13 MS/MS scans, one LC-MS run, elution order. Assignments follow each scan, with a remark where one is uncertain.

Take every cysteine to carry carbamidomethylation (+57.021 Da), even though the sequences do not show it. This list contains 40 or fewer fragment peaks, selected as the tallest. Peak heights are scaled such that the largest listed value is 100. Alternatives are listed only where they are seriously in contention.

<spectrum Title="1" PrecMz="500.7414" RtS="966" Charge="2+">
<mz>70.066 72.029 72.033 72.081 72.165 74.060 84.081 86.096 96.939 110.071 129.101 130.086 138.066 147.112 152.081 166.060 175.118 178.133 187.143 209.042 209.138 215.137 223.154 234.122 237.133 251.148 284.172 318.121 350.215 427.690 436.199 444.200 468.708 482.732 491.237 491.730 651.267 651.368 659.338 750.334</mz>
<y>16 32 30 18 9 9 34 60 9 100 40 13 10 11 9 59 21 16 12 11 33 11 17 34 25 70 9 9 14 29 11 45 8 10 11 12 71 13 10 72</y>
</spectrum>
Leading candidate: IHVCGVCR (very strong)
Peak identities: 72.081 immonium V | 86.096 immonium L/I | 110.071 immonium H | 175.118 y1 | 209.138 int(HV-CO) | 223.154 a2 | 237.133 int(HV) | 251.148 b2 | 318.121 y2-NH3 | 350.215 b3 | 444.200 y7++ | 491.237 y4 | 651.267 y5 | 750.334 y6

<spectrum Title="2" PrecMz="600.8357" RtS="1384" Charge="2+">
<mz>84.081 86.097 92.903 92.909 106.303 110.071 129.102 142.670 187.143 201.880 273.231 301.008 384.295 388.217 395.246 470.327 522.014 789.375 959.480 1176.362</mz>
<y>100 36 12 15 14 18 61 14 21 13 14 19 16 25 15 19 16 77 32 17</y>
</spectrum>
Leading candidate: KLGLPSTGNASR (weak)
Peak identities: 84.081 immonium K-NH3 | 86.097 immonium L/I | 789.375 y8 | 959.480 y10

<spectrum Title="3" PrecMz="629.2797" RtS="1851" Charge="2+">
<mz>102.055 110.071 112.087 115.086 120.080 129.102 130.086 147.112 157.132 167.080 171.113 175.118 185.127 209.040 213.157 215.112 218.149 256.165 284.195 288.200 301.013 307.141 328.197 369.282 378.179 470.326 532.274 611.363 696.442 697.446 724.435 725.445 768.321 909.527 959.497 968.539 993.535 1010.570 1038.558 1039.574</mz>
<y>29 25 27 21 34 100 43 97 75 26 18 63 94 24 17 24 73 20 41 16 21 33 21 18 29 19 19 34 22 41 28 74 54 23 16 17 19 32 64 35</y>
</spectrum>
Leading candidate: IAASM(+15.99)GFADACK (very strong)
Peak identities: 120.080 immonium F | 129.102 y1-H2O | 130.086 y1-NH3 | 147.112 y1 | 157.132 a2 | 185.127 b2 | 256.165 b3 | 307.141 y2 | 378.179 y3 | 768.321 y7

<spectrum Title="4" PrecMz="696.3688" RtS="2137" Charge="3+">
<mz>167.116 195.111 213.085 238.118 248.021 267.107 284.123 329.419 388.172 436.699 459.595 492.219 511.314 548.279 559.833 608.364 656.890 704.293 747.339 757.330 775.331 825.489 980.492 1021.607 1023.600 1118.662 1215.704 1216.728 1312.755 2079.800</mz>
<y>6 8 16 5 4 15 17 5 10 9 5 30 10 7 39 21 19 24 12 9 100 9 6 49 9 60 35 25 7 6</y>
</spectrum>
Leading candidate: HEGPAPDAPPPPVISRPQPK (strong)
Peak identities: 167.116 int(PP-CO) | 195.111 int(PP) | 213.085 int(PD) | 267.107 b2 | 284.123 int(EGP) | 388.172 b8++ | 436.699 b9++ | 492.219 b5 | 511.314 y9++ | 559.833 y10++ | 608.364 y11++ | 656.890 y12++ | 704.293 b7 | 747.339 a8 | 757.330 b8-H2O | 775.331 b8 | 825.489 y7 | 1021.607 y9 | 1118.662 y10 | 1215.704 y11 | 1312.755 y12

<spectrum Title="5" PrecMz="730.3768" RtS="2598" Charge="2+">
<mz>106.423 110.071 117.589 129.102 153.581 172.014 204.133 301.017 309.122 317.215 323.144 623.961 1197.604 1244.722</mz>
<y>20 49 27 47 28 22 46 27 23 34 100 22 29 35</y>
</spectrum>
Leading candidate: ANHLSYLGDATIGK (weak)
Peak identities: 110.071 immonium H | 129.102 y1-H2O | 204.133 y2 | 317.215 y3 | 323.144 b3

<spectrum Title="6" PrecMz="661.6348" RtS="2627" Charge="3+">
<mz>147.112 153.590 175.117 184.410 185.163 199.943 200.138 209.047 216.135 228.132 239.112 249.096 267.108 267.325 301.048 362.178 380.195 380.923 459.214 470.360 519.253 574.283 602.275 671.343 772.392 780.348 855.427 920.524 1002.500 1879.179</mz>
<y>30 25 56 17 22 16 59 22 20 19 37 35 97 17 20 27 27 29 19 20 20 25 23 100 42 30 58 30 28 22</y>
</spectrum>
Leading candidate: HELIDGDHFM(+15.99)TPSPNTR (strong)
Peak identities: 175.117 y1 | 239.112 a2 | 249.096 b2-H2O | 267.108 b2 | 362.178 b3-H2O | 380.195 b3 | 459.214 b8++ | 602.275 y10++ | 671.343 y6 | 772.392 y7 | 780.348 b7 | 855.427 y8-CH4SO | 1002.500 y9-CH4SO

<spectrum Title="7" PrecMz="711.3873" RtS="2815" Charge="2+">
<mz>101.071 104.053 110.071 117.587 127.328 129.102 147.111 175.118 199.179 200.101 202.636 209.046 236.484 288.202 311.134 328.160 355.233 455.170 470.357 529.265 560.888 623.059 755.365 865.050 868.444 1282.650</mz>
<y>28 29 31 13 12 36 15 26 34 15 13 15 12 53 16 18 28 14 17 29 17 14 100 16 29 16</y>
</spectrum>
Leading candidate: LIQAQIPEPEQR (strong)
Peak identities: 101.071 immonium Q | 175.118 y1 | 199.179 a2 | 328.160 int(QAQ) | 355.233 b3 | 529.265 y4 | 755.365 y6 | 868.444 y7

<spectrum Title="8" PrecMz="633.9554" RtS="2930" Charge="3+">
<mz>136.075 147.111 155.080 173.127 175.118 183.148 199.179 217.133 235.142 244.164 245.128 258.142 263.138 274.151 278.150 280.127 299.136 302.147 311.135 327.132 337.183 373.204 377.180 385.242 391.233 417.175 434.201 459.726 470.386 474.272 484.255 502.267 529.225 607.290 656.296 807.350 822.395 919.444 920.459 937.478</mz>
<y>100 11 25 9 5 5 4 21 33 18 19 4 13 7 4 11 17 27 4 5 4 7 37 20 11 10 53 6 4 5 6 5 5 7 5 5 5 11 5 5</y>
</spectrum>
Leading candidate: YVYYFGDGKAEGASNMK (strong)
Peak identities: 136.075 immonium Y | 147.111 y1 | 235.142 a2 | 245.128 b2-H2O | 263.138 b2 | 278.150 y2 | 656.296 y13++ | 807.350 y8

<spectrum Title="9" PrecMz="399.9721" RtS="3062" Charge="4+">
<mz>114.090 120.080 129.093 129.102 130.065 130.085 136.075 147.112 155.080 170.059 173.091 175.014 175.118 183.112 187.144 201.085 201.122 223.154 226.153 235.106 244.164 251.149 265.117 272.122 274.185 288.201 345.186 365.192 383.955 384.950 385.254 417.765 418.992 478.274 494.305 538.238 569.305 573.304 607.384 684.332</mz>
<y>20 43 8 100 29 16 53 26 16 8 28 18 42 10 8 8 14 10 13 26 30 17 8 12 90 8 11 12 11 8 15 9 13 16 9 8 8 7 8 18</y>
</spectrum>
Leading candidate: AEYKDGVLNLHLPK (strong)
Peak identities: 129.102 y1-H2O | 130.085 y1-NH3 | 136.075 immonium Y | 147.112 y1 | 173.091 a2 | 201.085 b2 | 226.153 y2-H2O | 244.164 y2 | 272.122 int(DGV) | 365.192 int(NLH) | 417.765 y7++ | 478.274 int(LNLH) | 494.305 y4 | 607.384 y5

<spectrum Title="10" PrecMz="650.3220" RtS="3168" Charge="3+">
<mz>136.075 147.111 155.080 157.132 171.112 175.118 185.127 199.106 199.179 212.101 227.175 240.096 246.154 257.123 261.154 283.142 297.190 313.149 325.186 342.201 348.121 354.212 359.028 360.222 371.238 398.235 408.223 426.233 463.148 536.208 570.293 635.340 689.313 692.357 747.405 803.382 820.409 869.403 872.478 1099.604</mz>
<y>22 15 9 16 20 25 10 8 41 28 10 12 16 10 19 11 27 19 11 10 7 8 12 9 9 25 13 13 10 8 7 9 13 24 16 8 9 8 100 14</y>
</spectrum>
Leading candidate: IIDTMDLAQQQGSSTVNK (very strong)
Peak identities: 147.111 y1 | 199.179 a2 | 227.175 b2 | 261.154 y2 | 342.201 b3 | 348.121 int(DTM) | 360.222 y3 | 463.148 int(DTMD) | 635.340 y6 | 689.313 b6 | 692.357 y7 | 803.382 y8-NH3 | 820.409 y8
Looks chimeric with: TPGGLPSTVLEAR (2+, m/z 649.36): 175.118 y1 | 199.106 b2 | 246.154 y2 | 313.149 b4 | 426.233 b5 | 872.478 y8 | 1099.604 y11

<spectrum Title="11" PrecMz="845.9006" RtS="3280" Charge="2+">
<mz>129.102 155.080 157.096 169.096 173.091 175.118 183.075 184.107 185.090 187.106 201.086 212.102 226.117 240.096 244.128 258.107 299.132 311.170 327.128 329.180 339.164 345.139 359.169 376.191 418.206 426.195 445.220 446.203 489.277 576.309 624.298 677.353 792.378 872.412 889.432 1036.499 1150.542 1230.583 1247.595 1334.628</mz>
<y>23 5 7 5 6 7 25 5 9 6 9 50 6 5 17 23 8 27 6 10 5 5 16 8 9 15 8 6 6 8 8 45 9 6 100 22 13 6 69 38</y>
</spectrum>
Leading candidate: EAGVSPNFPDTSLSNR (very strong)
Peak identities: 129.102 int(GV-CO) | 157.096 int(GV) | 169.096 int(VS-H2O) | 173.091 a2 | 175.118 y1 | 183.075 b2-H2O | 184.107 int(PN-CO) | 185.090 int(SP) | 187.106 int(VS) | 201.086 b2 | 212.102 int(PN) | 226.117 int(GVS-H2O) | 240.096 b3-H2O | 244.128 int(GVS) | 258.107 b3 | 299.132 int(SPN) | 339.164 b4-H2O | 359.169 y3-NH3 | 376.191 y3 | 426.195 b5-H2O | 445.220 y8++ | 446.203 int(SPNF) | 489.277 y4 | 576.309 y5 | 624.298 y11++ | 677.353 y6 | 792.378 y7 | 872.412 y8-NH3 | 889.432 y8 | 1036.499 y9 | 1150.542 y10 | 1247.595 y11 | 1334.628 y12

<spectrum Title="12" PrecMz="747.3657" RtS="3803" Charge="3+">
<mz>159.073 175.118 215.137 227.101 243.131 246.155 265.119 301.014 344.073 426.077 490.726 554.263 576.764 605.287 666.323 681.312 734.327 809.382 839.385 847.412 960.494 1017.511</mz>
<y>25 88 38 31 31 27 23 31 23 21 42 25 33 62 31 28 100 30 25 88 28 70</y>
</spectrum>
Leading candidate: LGPHVVM(+15.99)DDATAGLIETEEAR (strong)
Peak identities: 175.118 y1 | 215.137 int(IE-CO) | 243.131 int(IE) | 246.155 y2 | 490.726 b9++ | 576.764 b11++ | 605.287 y5 | 734.327 y6 | 847.412 y7 | 960.494 y8 | 1017.511 y9

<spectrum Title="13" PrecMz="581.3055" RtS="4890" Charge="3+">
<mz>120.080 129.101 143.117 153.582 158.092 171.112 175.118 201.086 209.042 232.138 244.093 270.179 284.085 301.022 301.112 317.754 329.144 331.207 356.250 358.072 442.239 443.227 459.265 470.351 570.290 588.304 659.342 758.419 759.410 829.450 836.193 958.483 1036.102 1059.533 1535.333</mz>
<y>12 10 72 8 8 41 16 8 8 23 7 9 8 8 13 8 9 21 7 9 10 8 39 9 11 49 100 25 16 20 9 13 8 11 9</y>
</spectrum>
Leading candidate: GIVGQDLTEAVAEQVGR (very strong)
Peak identities: 143.117 a2 | 158.092 y1-NH3 | 171.112 b2 | 175.118 y1 | 201.086 int(EA) | 232.138 y2 | 244.093 int(QD) | 270.179 b3 | 301.112 int(GQD) | 329.144 int(AEQ) | 331.207 y3 | 442.239 y4-NH3 | 459.265 y4 | 570.290 b6 | 588.304 y5 | 659.342 y6 | 758.419 y7 | 829.450 y8 | 958.483 y9 | 1059.533 y10

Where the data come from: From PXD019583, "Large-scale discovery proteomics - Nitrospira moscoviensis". In terms of species, the sample is from Nitrospira moscoviensis. Sample conditions: run type: fraction series; strain: M-1; genome: NZ_CP011801.1; material: cells; medium: NOB mineral salts medium with nitrite; setting: membrane bioreactor, steady state; extract: soluble protein fraction, high pH reversed-phase fractionated; fraction: high pH fraction 4. Enzymatic digestion was performed using trypsin. What were the spectra measured on? Q Exactive.